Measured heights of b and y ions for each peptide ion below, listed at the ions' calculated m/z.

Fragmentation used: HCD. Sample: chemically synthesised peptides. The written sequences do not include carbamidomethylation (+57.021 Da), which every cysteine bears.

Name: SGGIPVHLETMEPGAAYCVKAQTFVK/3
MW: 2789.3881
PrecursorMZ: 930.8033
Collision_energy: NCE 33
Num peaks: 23
147.113 49 y1
202.082 28 b3
246.181 41 y2
315.166 19 b4
393.250 13 y3
494.297 15 y4
622.329 32 y10++
648.346 39 b7
693.393 38 y6
761.430 33 b8
770.403 47 y14++
821.488 66 y7
890.473 21 b9
900.445 15 y16++
920.556 30 y8
991.521 14 b10
1080.587 48 y9
1122.561 41 b11
1140.561 15 y20++
1243.650 28 y10
1251.604 100 b12
1314.688 14 y11
1539.799 32 y14

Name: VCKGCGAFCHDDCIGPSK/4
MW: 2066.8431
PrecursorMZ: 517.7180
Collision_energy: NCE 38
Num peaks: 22
147.113 56 y1
234.145 24 y2
251.155 9 y5++
260.106 9 b2
331.198 62 y3
388.219 100 y4
501.303 16 y5
514.727 25 y9++
594.742 15 y10++
603.589 10 y16+++
656.932 15 y17+++
661.334 22 y6
668.276 14 y11++
704.266 7 b12++
732.306 15 y13++
776.361 19 y7
784.281 6 b13++
840.823 32 b14++
840.832 32 y15++
891.388 27 y8
1028.447 21 y9
1188.477 8 y10

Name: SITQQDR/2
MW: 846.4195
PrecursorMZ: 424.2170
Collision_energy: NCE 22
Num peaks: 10
175.119 5 y1
201.123 33 b2
273.635 1 y4++
290.146 3 y2
302.171 4 b3
324.159 32 y5++
380.701 3 y6++
418.204 11 y3
546.263 14 y4
647.311 100 y5

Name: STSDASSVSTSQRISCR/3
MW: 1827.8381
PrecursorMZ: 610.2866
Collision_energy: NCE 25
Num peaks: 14
189.087 12 b2
391.146 3 b4
453.732 1 y7++
462.183 2 b5
504.256 2 y8++
547.772 9 y9++
549.215 1 b6
597.306 9 y10++
640.822 20 y11++
684.338 41 y12++
719.857 26 y13++
777.370 24 y14++
820.886 100 y15++
871.410 2 y16++

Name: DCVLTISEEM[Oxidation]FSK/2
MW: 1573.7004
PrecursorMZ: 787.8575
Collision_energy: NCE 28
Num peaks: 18
147.113 9 y1
234.145 8 y2
276.065 93 b2
375.133 100 b3
381.213 8 y3
488.217 24 b4
528.249 10 y4
589.265 16 b5
650.329 1 y11++
657.291 13 y5
702.349 3 b6
786.334 18 y6
789.381 2 b7
873.366 94 y7
986.450 49 y8
1087.498 83 y9
1200.582 52 y10
1299.650 11 y11

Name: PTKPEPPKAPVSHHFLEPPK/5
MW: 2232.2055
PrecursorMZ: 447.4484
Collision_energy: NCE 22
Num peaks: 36
147.113 10 y1
171.113 11 y3++
199.108 5 b2
244.166 8 y2
277.153 4 b5++
292.504 9 b8+++
316.183 35 b9+++
325.679 7 b6++
327.203 5 b3
341.218 46 y3
348.534 10 b10+++
365.710 7 y6++
374.205 14 b7++
381.557 11 b11+++
429.900 100 y11+++
434.240 23 y7++
438.253 53 b8++
453.579 35 y12+++
456.254 15 b13+++
470.261 10 y4
473.771 31 b9++
501.940 26 b14+++
546.285 25 y9++
550.963 13 b15+++
553.298 9 b5
560.979 15 y15+++
583.345 12 y5
588.658 9 b16+++
595.819 13 y10++
615.348 4 b12++
631.672 18 b17+++
636.344 7 y17+++
644.346 38 y11++
679.864 6 y12++
683.878 5 b13++
730.413 8 y6